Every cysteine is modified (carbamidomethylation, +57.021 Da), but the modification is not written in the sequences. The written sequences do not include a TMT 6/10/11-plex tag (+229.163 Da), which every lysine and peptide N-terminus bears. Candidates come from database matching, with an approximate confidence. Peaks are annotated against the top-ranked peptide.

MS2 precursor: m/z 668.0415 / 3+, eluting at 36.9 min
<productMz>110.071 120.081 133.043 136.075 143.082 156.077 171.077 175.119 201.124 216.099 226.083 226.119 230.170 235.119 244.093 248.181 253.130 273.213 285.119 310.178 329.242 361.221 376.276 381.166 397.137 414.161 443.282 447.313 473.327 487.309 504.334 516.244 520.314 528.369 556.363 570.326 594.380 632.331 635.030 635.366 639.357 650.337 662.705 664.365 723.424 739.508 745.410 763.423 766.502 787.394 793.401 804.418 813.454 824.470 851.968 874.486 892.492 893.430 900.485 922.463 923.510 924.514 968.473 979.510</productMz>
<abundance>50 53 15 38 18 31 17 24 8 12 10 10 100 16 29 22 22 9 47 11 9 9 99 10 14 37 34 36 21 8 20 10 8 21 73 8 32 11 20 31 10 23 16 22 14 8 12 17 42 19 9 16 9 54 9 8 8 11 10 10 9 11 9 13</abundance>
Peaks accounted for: 376.276 (y(1) +K), 504.334 (y(2) +Q), 664.365 (y(3) +C), 793.401 (y(4) +E), 329.242 (b(1) +V), 443.282 (b(2) +N), 556.363 (b(3) +I), 766.502 (b(5) +PL), 487.309 (y(2)-17), 528.369 (a(3)), 133.043 (immonium C(cam)), 230.170 (whole tag)
Candidates:
1. VNIPLVTNEECQK (confidence 0.99)
Mods: only the fixed ones
Molecular formula: C81[13C]8H150N20[15N]2O27S
Monoisotopic mass: 2001.0971 Da
Matched intensity: 32%
Bonds covered: 8 of 12
Residues whose order the peaks leave open: P4-L5, V6-E9

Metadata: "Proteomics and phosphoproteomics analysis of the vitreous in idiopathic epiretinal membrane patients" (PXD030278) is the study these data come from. The sample material stems from Homo sapiens. The sample: material: vitreous humor. Digest: trypsin. Recorded with HCD fragmentation (instrument: Orbitrap Exploris 480).